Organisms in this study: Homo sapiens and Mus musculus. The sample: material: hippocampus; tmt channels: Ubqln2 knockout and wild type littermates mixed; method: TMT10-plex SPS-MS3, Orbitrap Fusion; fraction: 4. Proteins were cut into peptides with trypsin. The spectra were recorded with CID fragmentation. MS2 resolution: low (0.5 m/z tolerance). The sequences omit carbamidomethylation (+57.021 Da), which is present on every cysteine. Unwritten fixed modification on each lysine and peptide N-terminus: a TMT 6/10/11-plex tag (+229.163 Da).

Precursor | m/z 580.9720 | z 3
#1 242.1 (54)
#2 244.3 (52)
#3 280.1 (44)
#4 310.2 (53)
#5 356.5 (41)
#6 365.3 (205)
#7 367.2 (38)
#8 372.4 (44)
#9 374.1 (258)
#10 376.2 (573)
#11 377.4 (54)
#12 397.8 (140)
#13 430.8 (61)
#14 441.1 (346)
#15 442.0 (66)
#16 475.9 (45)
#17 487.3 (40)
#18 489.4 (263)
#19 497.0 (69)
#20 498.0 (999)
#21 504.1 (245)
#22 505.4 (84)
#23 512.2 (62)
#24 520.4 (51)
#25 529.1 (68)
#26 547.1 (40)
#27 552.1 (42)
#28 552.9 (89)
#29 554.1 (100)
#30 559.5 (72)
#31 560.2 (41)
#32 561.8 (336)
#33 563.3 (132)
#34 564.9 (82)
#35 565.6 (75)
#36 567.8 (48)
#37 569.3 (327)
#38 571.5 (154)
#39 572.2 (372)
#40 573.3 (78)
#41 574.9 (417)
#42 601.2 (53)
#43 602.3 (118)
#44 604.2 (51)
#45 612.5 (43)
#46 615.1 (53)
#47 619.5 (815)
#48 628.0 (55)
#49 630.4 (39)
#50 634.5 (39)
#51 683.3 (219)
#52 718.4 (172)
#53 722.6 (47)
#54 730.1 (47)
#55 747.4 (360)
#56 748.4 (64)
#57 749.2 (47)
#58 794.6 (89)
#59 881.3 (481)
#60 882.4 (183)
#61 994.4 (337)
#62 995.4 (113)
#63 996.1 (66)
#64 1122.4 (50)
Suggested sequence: NMENYLQDQK
Confidence: high
Other contenders: none close
Mass error: +1.4 ppm
Explained intensity: 69%
Bonds covered: 7 of 9
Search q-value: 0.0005
Organism: Mus musculus
Order not shown by the fragments: N1-E3
Fragment annotation: 310.2 [y3++]; 374.1 [y4++]; 376.2 [y1]; 430.8 [y5++]; 441.1 [b5++]; 487.3 [y2-NH3]; 498.0 [b6++]; 504.1 [y2]; 512.2 [y6++]; 552.9 [b7-H2O++]; 561.8 [b7++]; 569.3 [y7++]; 574.9 [precursor-H2O+++]; 601.2 [y3-H2O]; 602.3 [y3-NH3]; 604.2 [b3]; 619.5 [y3 or b8++]; 683.3 [b9++]; 718.4 [b4]; 747.4 [y4]; 748.4 [y4 isotope]; 881.3 [b5]; 882.4 [b5 isotope]; 994.4 [b6]; 995.4 [b6 isotope]; 1122.4 [b7]